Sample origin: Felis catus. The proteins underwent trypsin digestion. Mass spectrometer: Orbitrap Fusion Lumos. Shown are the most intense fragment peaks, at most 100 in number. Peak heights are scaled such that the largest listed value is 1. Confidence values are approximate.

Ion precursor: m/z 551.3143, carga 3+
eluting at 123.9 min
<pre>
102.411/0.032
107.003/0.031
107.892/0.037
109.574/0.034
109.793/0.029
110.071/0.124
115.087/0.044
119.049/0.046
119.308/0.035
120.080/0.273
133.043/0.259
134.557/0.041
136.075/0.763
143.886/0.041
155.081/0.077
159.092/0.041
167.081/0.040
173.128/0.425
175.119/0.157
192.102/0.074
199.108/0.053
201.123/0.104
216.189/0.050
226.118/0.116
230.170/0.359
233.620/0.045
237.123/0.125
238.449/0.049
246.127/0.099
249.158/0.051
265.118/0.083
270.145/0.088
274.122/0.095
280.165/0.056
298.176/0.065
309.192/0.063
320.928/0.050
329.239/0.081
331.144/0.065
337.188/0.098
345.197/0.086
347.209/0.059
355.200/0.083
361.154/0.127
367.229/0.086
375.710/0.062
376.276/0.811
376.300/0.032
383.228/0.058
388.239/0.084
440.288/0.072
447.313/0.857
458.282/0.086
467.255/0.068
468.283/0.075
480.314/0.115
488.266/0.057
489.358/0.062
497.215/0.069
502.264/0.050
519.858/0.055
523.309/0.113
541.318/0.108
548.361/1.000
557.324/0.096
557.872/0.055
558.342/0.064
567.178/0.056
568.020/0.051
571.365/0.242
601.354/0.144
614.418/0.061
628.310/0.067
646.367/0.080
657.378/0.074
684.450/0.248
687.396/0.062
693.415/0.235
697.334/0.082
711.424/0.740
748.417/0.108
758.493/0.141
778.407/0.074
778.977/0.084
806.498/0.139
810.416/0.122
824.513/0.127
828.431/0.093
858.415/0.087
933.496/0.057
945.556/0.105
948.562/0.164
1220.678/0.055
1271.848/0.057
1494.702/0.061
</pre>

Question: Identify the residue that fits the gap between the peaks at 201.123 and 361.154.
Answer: The spacing comes out at 160.031. That corresponds to cysteine (C) with carbamidomethylation, residue mass 160.031.

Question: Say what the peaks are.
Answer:
133.043  imm. C(cam)
136.075  imm. Y
155.081  internal GP
173.128  a2
201.123  b2
230.170  whole tag
237.123  internal YT-CO
246.127  internal LC(+57.02)-CO
265.118  internal YT
274.122  internal LC(+57.02)
280.165  internal PSL-H2O
298.176  internal PSL
331.144  internal C(+57.02)LG
347.209  y4-H2O 2+
355.200  internal LGPS
361.154  b3
376.276  y1
447.313  y2
548.361  y3
628.310  b6
693.415  y4-H2O
697.334  b7-H2O
711.424  y4
806.498  y5-H2O
810.416  b8-H2O
824.513  y5
828.431  b8

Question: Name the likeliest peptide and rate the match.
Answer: SLC(+57.02)LGPSLIYTAK(+229.16) (near certain, 99%)

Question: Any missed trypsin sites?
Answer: Missed sites: 0.

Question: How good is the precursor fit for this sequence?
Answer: The calculated m/z is 551.3145, so the error is -0.4 ppm.

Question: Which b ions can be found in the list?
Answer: b2, b3, b6 and b8.